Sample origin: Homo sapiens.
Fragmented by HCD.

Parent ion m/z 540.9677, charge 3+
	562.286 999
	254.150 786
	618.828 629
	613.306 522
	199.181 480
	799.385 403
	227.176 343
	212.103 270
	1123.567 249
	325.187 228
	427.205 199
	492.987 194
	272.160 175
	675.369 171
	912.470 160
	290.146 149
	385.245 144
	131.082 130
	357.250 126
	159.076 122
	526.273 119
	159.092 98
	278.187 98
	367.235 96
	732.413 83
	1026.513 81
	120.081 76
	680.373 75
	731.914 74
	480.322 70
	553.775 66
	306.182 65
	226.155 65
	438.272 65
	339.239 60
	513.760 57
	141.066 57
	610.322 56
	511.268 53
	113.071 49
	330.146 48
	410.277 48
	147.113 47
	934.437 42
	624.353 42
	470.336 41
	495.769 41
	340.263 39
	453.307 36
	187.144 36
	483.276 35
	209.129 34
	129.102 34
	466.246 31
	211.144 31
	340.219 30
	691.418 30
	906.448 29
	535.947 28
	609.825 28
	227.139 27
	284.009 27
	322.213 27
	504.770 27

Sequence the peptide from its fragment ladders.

The precursor at m/z 540.9677, charge 3+, has a neutral mass of 1619.881 Da.

We read the y series from the C-terminus, starting from water plus a proton (19.018):
y2 290.146: +271.128 = a mass that would fit D + R
y3 427.205: +137.059 = H
y4 526.273: +99.068 = V
y5 613.306: +87.033 = S
y6 799.385: +186.079 = W
y7 912.470: +113.085 = L/I
y8 1026.513: +114.043 = N
y9 1123.567: +97.054 = P
Spacing between the final y ion and MH+: 497.32 = an unread stretch

b series, N-terminal residue first, counted from a proton (1.007):
b2 159.076: +158.069 = a mass that would fit A + S, or G + T
b3 272.160: +113.084 = L/I
b4 385.245: +113.085 = L/I

Across the two ladders, b 385.245 to the complement of y 1123.567: 113.08 = L/I

Sequence with mass gaps: [gap 158.069]LLLPNLWSVH[gap 271.128]. Each L may be isoleucine.

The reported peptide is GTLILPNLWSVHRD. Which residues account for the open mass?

GT accounts for the 158.069 gap (calc. 158.069).
RD accounts for the 271.128 gap (calc. 271.128).
Calculated mass 1619.878 Da; observed 1619.881 Da.

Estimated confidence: firm
Fragment assignments:
ion	m/z
y2	290.146
y3	427.205
y4	526.273
y5	613.306
y6	799.385
y7	912.470
y8	1026.513
y8++	513.760
y9	1123.567
y9++	562.286
y10++	618.828
y11++	675.369
y12++	731.914
b2	159.076
b3	272.160
b4	385.245
y9-NH3++	553.775
y10-H2O++	609.825
b2-H2O	141.066
b3-H2O	254.150
b4-H2O	367.235
b5-H2O	480.322
b7-H2O	691.418
a2	131.082
a4	357.250
internal-LI-CO	199.181
internal-LP	211.144
internal-PN	212.103
internal-LI	227.176
internal-LPN	325.187
internal-ILPN	438.272
internal-PNLW	511.268
imm(W)	159.092
y12++ isotope	732.413